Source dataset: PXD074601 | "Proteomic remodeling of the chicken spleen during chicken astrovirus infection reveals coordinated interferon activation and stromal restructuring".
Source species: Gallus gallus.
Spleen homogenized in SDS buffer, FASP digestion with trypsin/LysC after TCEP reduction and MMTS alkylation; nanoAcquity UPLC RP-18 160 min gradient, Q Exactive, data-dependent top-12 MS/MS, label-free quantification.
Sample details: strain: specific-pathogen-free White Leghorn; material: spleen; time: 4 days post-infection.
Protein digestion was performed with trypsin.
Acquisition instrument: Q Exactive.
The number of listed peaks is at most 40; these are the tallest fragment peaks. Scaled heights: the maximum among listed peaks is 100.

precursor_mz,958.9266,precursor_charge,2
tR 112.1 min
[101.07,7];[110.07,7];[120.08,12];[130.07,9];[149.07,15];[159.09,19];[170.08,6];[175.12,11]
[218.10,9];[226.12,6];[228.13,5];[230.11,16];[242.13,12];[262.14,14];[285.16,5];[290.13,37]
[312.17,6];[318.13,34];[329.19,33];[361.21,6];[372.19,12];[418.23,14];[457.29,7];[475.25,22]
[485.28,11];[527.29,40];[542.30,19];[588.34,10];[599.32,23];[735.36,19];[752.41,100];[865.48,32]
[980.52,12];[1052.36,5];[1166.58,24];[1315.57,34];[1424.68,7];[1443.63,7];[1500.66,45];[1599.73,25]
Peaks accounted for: y1+ +R at 175.12, y3+ +PG at 329.19, y5+ +PT at 527.29, y7+ +PQ at 752.41, y8+ +I at 865.48, y9+ +D at 980.52, y11+ +GE at 1166.58, y12+ +C[+45.9877] at 1315.57, y13+ +Q at 1443.63, y14+ +G at 1500.66, y15+ +V at 1599.73, b2+ +WM at 318.13, b9+ at 1052.36, y3-NH3+ at 312.17, a2+ at 290.13, int PQ at 226.12, int VGQ at 285.16, imm Q at 101.07, imm W at 159.09
ID: WMVGQC[+45.9877]GEDIPQPTPGR
P(correct): 99%
PTMs: methylthio (MMTS) blocking on C6
Formula: C81H125N23O25S3
Calculated monoisotopic mass: 1915.8379 Da
Intensity explained: 66%
Backbone bonds with an ion: 11 of 16
Organism: Gallus gallus
Measured neutral mass: 1915.839 Da